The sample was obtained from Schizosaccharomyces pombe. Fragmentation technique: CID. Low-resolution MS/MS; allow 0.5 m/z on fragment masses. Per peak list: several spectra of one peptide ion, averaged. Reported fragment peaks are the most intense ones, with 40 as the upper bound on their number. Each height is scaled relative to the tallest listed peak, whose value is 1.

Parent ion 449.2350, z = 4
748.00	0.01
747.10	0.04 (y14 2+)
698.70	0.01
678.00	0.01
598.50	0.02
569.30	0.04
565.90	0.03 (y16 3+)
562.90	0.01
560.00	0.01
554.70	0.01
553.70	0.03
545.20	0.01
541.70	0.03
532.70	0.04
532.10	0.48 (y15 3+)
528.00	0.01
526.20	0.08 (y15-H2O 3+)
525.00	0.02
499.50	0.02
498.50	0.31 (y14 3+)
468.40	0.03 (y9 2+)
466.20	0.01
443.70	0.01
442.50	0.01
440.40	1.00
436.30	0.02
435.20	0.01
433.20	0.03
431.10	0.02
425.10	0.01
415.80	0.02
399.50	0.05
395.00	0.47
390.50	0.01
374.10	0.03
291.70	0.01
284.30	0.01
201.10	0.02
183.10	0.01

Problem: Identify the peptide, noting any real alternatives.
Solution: {"VTTPAEFLSHEGHAAVK": "very strong"}

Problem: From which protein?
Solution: FACT complex subunit pob3 (pob3, O94529), residues 341 to 357.

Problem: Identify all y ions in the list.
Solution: y9, y14, y15 and y16.

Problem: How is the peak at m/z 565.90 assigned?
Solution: m/z 565.90 is labelled y16 3+, which refers to the last 16 residues (TTPAEFLSHEGHAAVK), charge 3+.